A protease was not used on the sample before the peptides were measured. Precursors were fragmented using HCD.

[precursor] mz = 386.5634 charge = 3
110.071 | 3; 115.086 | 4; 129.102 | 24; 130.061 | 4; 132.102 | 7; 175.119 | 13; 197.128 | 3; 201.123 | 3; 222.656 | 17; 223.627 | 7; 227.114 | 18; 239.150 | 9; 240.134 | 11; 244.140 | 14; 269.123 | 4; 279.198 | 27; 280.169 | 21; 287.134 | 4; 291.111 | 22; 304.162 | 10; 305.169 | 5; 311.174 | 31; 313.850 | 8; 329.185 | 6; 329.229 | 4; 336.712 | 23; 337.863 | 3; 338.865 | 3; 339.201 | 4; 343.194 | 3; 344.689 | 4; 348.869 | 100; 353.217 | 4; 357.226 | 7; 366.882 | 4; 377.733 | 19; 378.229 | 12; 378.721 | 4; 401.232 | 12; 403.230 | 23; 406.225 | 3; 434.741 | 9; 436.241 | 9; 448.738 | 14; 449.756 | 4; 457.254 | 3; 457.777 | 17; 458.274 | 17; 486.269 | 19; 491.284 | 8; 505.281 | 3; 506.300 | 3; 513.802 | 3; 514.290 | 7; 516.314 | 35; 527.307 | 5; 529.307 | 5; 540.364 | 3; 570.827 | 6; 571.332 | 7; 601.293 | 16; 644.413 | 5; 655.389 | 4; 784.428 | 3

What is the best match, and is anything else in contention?
SRIEDRRIL (very strong)

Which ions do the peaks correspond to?
132.102 (y1+); 227.114 (b2-NH3+); 244.140 (b2+); 279.198 (y4++); 329.229 (a3+); 336.712 (y5++); 357.226 (b3+); 401.232 (y6++); 448.738 (b7-NH3++); 457.254 (b7++); 457.777 (y7++); 458.274 (a4+); 486.269 (b4+); 505.281 (b8-NH3++); 513.802 (b8++); 527.307 (y8-NH3++); 540.364 (y4-NH3+); 601.293 (b5+); 655.389 (y5-NH3+); 784.428 (y6-NH3+)

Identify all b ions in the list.
b2, b3, b4, b5, b7 and b8.

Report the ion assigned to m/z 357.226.
m/z 357.226 is assigned as b3+, that is, the first 3 residues (SRI), charge 1+.

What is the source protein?
Nck-associated protein 1-like (NCKAP1L, P55160), residues 146 to 154.